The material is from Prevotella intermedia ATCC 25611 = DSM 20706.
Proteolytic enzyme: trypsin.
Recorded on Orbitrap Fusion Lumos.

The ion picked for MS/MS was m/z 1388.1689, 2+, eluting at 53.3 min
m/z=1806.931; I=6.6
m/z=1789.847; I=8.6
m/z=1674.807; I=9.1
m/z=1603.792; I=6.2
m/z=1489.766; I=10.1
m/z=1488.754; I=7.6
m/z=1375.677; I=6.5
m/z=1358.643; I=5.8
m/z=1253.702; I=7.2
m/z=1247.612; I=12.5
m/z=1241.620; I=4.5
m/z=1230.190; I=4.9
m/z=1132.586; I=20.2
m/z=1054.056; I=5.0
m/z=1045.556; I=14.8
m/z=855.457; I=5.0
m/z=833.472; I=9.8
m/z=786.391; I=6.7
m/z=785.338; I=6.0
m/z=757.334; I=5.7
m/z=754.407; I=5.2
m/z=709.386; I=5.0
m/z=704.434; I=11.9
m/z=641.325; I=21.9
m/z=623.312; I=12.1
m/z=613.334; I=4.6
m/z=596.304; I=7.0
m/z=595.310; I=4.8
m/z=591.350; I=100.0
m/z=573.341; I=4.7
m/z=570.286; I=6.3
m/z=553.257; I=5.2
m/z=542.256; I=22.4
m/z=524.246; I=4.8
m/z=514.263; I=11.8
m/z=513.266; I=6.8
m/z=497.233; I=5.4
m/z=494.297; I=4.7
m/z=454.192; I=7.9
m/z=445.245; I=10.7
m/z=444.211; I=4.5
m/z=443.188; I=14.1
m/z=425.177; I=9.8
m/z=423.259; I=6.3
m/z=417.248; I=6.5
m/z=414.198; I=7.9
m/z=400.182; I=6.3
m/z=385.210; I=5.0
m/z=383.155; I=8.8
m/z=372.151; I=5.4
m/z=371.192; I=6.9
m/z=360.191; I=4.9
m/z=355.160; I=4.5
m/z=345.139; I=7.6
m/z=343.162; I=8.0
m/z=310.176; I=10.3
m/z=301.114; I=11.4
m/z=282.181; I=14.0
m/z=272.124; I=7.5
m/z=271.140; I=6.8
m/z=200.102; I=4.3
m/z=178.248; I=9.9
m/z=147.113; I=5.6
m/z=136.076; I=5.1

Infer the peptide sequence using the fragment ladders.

Precursor at m/z 1388.1689 and 2+, hence neutral mass 2774.323 Da.

y series from the C-terminal end, starting value H2O + H+ (19.018):
y1 147.113: +128.095 = K
y2 310.176: +163.063 = Y
y3 423.259: +113.083 = L/I
y4 494.297: +71.038 = A
y5 591.350: +97.053 = P
y6 704.434: +113.084 = L/I
y7 833.472: +129.038 = E
y9 1045.556: +212.084 = a gap that may be D + P (this step gives no order)
y10 1132.586: +87.030 = S
y11 1247.612: +115.026 = D
y12 1375.677: +128.065 = Q
y13 1488.754: +113.077 = L/I
y14 1603.792: +115.038 = D
y16 1789.847: +186.055 = a gap that may be A + D, or E + G (this step gives no order)
Last y ion to whole peptide (MH+): 985.48 = a gap (residues unknown)

Start at 1.007 (a proton) and follow the b series from the N-terminus:
b ion 271.140: +270.133 = a gap that may be N + R (this step gives no order)
b ion 443.188: +172.048 = a gap that may be D + G (this step gives no order)
b ion 542.256: +99.068 = V
b ion 641.325: +99.069 = V
b ion 754.407: +113.082 = L/I
b ion 855.457: +101.050 = T

From b 855.457, y 1789.847 and the neutral mass: 131.03 = M

Partial sequence: [270.133 Da][172.048 Da]VVLTM[186.055 Da]DLQDS[212.084 Da]ELPALYK. Leu and Ile weigh the same, so both are written L.

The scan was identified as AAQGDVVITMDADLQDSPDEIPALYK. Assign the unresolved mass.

AAQ accounts for the 270.133 gap (calc. 270.133).
GD accounts for the 172.048 gap (calc. 172.048).
DA accounts for the 186.055 gap (calc. 186.064).
PD accounts for the 212.084 gap (calc. 212.080).
Peptide mass: 2774.332 Da (calculated).

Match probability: 0.99
Peaks accounted for: 147.113 -> y1 +K, 310.176 -> y2 +Y, 423.259 -> y3 +L, 494.297 -> y4 +A, 591.350 -> y5 +P, 704.434 -> y6 +I, 833.472 -> y7 +E, 1045.556 -> y9 +PD, 1132.586 -> y10 +S, 1247.612 -> y11 +D, 1375.677 -> y12 +Q, 1488.754 -> y13 +L, 1603.792 -> y14 +D, 1674.807 -> y15 +A, 1789.847 -> y16 +D, 271.140 -> b3 +AAQ, 443.188 -> b5 +GD, 542.256 -> b6 +V, 641.325 -> b7 +V, 754.407 -> b8 +I, 855.457 -> b9 +T, 1358.643 -> y12-17, 425.177 -> b5-18, 524.246 -> b6-18, 623.312 -> b7-18, 514.263 -> a6, 200.102 -> int(AQ), 272.124 -> int(GDV), 282.181 -> int(IPA), 301.114 -> int(QGD), 371.192 -> int(GDVV), 372.151 -> int(AQGD), 400.182 -> int(QGDV), 444.211 -> int(LQDS), 445.245 -> int(VITM), 136.076 -> imm. Y, 1489.766 -> y13 iso1